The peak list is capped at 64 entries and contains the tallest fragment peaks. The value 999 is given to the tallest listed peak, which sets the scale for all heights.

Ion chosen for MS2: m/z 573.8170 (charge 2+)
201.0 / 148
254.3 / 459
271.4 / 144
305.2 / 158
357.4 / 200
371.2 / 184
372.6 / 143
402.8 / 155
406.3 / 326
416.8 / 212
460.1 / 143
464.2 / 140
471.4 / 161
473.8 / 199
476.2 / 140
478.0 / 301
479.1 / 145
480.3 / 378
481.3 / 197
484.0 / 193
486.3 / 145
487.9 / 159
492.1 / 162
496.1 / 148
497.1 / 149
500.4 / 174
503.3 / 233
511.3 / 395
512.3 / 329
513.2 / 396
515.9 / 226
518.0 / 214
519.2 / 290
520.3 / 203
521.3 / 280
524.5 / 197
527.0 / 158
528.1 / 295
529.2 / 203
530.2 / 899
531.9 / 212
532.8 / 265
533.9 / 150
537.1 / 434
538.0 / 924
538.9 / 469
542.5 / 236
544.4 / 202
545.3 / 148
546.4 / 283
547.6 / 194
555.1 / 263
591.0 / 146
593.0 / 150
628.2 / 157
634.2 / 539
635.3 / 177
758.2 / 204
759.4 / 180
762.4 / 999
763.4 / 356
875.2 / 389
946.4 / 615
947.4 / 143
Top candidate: LSALQDITSAK, probability 0.99
Modifications: none | Formula: C49H87N13O18 | Calculated monoisotopic mass: 1145.6292 Da | Precursor mass error: -8.5 ppm | Explained intensity: 28% | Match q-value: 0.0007 | Source protein: Uroporphyrin-III C-methyltransferase (PP_0188, Q88RE3) | Residues: 156-166
What each peak is:
b2 201.0
y3 305.2
y4 406.3
y9 2+ 473.8
b5 513.2
y5 519.2
b6 628.2
y6 634.2
y6 isotope 635.3
y7 762.4
y7 isotope 763.4
y8 875.2
y9 946.4
y9 isotope 947.4

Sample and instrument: Taxonomy: Pseudomonas putida KT2440. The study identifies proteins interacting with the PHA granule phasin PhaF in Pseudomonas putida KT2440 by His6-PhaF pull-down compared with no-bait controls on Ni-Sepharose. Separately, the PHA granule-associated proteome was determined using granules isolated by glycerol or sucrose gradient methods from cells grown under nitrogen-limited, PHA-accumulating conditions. Sample conditions: strain: KT2440; material: PHA granules; medium: M63 nitrogen-limited minimal medium with 15 mM sodium octanoate; time: 24 hours; extract: glycerol gradient granule isolation. Cleavage enzyme: trypsin. Fragment spectra were generated by CID and measured on LTQ Orbitrap Velos. Low-resolution MS/MS; allow 0.5 m/z on fragment masses.